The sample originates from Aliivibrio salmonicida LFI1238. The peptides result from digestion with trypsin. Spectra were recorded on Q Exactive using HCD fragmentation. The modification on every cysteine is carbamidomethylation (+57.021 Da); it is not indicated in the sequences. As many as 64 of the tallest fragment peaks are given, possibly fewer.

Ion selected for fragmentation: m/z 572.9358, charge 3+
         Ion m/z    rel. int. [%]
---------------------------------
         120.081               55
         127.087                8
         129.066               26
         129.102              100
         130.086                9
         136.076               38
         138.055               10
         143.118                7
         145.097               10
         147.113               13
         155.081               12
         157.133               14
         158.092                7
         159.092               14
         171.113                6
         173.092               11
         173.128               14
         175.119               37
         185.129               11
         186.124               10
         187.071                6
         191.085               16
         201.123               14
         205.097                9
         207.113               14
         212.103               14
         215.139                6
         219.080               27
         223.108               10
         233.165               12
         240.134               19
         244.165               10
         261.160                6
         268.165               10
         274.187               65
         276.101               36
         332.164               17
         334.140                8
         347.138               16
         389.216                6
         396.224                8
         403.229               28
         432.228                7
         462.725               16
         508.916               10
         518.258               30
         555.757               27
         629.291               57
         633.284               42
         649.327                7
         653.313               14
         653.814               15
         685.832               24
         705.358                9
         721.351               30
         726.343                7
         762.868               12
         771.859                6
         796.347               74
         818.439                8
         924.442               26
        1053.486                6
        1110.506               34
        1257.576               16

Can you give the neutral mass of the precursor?
Evaluating 3 × (m/z − 1.00728) gives 1715.786 Da.

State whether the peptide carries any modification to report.
Yes, it bears oxidation on M3.

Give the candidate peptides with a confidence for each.
GAM(ox)ALFGEKYDDEVR (confident, 99%)

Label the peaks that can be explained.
{"120.081": "Imm-F", "129.066": "b2", "136.076": "Imm-Y", "157.133": "internal-AL-CO", "158.092": "y1-NH3", "175.119": "y1", "185.129": "internal-AL", "187.071": "internal-GE", "191.085": "internal-AM(ox)-CO", "205.097": "internal-FG", "212.103": "b3-CH4SO", "219.080": "internal-AM(ox)", "233.165": "internal-LF-CO", "261.160": "internal-LF", "274.187": "y2", "276.101": "b3", "332.164": "internal-M(ox)AL", "334.140": "internal-FGE", "347.138": "b4", "389.216": "internal-ALFG", "396.224": "b5-CH4SO", "403.229": "y3", "462.725": "y7++", "518.258": "y4", "555.757": "y9++", "629.291": "y10++", "633.284": "y5", "685.832": "y11++", "721.351": "y12++", "796.347": "y6", "924.442": "y7", "1053.486": "y8", "1110.506": "y9", "1257.576": "y10"}

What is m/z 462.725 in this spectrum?
Peak at m/z 462.725, assigned y7++: the last 7 residues (KYDDEVR), charge 2+.

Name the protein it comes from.
Alanine--tRNA ligase (alaS, B6ENH9), residues 638 to 652.

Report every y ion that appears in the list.
y1, y2, y3, y4, y5, y6, y7, y8, y9, y10, y11 and y12.